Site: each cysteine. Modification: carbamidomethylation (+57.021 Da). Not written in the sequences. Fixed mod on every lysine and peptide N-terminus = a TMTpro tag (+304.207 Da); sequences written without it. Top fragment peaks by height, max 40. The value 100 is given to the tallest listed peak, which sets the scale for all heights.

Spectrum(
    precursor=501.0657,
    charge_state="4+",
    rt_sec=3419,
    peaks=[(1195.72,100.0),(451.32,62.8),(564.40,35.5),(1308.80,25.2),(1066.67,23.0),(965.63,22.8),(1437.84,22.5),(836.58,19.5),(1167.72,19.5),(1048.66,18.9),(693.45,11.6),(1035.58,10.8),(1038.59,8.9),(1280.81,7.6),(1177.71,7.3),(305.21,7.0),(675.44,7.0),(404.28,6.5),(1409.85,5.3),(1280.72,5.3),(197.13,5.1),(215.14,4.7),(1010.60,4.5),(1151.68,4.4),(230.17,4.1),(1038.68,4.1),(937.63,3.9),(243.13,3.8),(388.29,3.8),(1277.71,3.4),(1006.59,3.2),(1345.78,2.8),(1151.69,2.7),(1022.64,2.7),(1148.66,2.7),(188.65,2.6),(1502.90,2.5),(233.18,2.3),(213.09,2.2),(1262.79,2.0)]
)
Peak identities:
451.32 → y1+
564.40 → y2+
693.45 → y3+
404.28 → b1+
836.58 → b2+
965.63 → b3+
1066.67 → b4+
1195.72 → b5+
1308.80 → b6+
1437.84 → b7+
675.44 → y3-H2O+
1048.66 → b4-H2O+
1177.71 → b5-H2O+
937.63 → a3+
1038.68 → a4+
1167.72 → a5+
1280.81 → a6+
1409.85 → a7+
215.14 → int EL-CO
243.13 → int EL
305.21 → intact tag
ID: VKETELELK [0.99]
Molecular formula: C72[13C]21H160N14[15N]6O26
Backbone bonds with an ion: 8 of 8
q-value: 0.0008
Source protein: Septin-8 (Septin8, B0BNF1)
Position in protein: 352-360
Organism: Rattus norvegicus
Precursor neutral mass: 2000.234 Da
Residues the ladder does not order: none

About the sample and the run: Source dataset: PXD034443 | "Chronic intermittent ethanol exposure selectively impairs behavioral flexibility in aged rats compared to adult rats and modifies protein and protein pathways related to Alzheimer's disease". Sample species: Rattus norvegicus. Digested with trypsin. Acquired on Q Exactive HF.